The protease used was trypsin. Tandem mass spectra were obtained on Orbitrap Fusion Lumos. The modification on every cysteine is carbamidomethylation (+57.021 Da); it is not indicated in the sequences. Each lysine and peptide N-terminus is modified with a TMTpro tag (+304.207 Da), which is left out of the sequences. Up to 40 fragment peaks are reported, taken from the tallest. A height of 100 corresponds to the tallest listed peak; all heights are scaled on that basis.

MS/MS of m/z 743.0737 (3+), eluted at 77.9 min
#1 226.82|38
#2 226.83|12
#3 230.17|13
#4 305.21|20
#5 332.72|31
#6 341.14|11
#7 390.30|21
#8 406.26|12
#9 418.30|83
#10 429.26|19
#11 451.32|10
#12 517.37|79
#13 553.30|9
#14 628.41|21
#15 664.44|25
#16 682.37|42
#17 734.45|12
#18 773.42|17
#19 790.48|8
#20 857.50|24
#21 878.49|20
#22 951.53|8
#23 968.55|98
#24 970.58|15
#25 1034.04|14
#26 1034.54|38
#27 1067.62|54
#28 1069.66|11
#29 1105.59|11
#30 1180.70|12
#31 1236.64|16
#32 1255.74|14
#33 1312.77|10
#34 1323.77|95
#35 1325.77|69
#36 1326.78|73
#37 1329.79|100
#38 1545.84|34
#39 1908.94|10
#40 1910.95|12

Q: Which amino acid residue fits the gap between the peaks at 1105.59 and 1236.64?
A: Observed difference: 131.05. Matching residue: methionine (M). Residue mass: 131.04.

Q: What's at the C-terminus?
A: R = arginine.

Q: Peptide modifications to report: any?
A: Nope.

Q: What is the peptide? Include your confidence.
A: TFEPVIMYYDGKR
Probability correct: 99%

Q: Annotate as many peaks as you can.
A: y3 (664.44) | y3++ (332.72) | y6 (1105.59) | y6++ (553.30) | y7 (1236.64) | y10 (1545.84) | y10++ (773.42) | b1 (406.26) | b3 (682.37) | b5 (878.49) | tag ion (305.21)
Further peaks fit a co-eluting peptide: IVPNELVQLR, 2+, precursor 742.96. Ions: b2 (517.37) | y5 (628.41) | b5 (857.50) | y8 (968.55) | b6 (970.58) | y9 (1067.62) | b7 (1069.66)